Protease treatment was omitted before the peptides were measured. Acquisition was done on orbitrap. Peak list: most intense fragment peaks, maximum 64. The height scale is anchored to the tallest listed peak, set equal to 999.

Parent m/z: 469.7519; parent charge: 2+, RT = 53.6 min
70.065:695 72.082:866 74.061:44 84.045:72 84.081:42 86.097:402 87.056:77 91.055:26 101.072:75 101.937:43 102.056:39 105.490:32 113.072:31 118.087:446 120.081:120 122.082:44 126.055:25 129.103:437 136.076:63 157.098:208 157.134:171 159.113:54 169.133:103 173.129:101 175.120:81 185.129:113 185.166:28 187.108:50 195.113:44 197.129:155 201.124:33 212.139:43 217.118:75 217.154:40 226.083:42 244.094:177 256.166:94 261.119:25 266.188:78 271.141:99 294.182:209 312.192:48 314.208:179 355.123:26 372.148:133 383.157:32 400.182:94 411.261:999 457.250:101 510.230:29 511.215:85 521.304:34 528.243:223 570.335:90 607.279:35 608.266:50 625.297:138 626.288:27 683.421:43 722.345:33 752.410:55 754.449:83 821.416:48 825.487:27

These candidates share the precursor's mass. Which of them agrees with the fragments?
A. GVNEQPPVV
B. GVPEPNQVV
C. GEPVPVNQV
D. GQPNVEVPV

Candidate A. Per candidate, the matched b and y ions number 11 for A, 5 for B, 2 for C and 4 for D.

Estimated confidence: firm
Interpreted peaks: {"imm. P": 70.065, "imm. V": 72.082, "imm. E-H2O": 84.045, "imm. N": 87.056, "imm. Q": 101.072, "imm. E": 102.056, "y1": 118.087, "a2": 129.103, "b2": 157.098, "int(PV-CO)": 169.133, "int(PP)": 195.113, "int(PV)": 197.129, "y2": 217.154, "int(NE-H2O)": 226.083, "int(NE)": 244.094, "b3": 271.141, "int(PPV)": 294.182, "y3": 314.208, "b4-NH3": 383.157, "b4": 400.182, "y4": 411.261, "b5-H2O": 510.230, "b5-NH3": 511.215, "b5": 528.243, "b6-H2O": 607.279, "b6-NH3": 608.266, "b6": 625.297, "b7": 722.345, "b8": 821.416}